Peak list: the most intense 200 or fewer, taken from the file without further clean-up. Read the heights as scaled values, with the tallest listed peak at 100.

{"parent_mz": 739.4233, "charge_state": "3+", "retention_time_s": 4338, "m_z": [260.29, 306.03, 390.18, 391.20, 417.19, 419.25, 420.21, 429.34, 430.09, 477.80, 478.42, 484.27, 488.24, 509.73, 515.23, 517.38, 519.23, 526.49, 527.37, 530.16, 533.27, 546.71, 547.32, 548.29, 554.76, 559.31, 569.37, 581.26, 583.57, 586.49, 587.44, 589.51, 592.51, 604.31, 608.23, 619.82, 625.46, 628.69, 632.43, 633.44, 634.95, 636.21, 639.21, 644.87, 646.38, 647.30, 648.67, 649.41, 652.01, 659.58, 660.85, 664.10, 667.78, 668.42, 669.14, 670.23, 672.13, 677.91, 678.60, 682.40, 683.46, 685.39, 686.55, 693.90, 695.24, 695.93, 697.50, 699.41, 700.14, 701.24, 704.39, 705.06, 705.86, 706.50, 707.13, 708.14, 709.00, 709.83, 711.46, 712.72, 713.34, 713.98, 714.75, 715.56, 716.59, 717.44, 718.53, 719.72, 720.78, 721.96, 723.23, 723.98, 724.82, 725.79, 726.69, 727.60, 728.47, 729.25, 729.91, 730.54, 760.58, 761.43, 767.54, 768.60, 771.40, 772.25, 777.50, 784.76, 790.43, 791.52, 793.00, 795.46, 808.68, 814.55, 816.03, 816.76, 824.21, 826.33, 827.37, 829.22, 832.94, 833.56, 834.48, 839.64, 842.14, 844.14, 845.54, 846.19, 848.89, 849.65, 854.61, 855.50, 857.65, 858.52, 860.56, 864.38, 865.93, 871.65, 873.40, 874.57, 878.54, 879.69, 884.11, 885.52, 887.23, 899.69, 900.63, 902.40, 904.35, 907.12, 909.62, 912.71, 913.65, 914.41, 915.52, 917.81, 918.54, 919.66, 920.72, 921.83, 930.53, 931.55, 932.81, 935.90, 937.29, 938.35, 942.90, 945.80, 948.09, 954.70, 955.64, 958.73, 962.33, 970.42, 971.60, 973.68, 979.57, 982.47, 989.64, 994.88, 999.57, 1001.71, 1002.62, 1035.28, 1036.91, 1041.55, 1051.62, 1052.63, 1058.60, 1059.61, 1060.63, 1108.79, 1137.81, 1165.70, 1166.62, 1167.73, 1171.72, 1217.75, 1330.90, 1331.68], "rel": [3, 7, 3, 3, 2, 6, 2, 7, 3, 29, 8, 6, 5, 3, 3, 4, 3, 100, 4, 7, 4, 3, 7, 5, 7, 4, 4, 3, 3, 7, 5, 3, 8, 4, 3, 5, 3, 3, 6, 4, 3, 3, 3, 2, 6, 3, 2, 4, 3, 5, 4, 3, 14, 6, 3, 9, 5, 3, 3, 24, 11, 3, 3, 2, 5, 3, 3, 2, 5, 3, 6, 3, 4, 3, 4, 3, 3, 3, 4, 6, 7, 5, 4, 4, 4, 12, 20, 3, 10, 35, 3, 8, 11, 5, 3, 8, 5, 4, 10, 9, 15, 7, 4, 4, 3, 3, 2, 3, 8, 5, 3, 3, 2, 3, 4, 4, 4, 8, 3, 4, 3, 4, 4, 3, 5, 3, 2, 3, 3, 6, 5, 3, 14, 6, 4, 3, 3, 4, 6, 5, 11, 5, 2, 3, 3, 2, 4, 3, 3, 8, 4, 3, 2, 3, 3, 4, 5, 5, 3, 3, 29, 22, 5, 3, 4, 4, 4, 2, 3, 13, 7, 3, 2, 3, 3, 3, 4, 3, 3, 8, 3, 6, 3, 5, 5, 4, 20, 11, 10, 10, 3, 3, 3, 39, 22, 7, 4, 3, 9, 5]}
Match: [Carbamidomethyl]-LRLEIPVTGEPPPKAIWSR (confidence 0.40); alternatively LRLE[Carbamidomethyl]IPVTGEPPPKAIWSR (confidence 0.30)
These differ only in where the modification sits.
Precursor neutral mass: 2215.248 Da
What each peak is (best match): y9^2+ at 526.49 | b10 at 1165.70 | y8^2+ at 477.80 | b5 at 682.40 | b10 iso1 at 1166.62 | y9 at 1051.62 | y6 at 760.58 | y7 at 857.65 | y8 at 954.70 | b7 at 878.54 | y9 iso1 at 1052.63 | b5 iso1 at 683.46 | y12^2+ at 670.23 | y6 iso1 at 761.43 | y8 iso1 at 955.64 | y7 iso1 at 858.52 | b7 iso1 at 879.69 | b4 at 569.37

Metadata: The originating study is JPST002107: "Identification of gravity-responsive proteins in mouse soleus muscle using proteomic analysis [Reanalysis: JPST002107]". Origin (species): Mus musculus. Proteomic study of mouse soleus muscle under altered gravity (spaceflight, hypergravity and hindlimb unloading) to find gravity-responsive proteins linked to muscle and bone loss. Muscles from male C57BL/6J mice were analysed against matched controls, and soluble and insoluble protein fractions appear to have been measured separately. enzyme=trypsin. Instrument: LTQ Orbitrap Elite. Expect fragment mass errors of up to 0.5 m/z.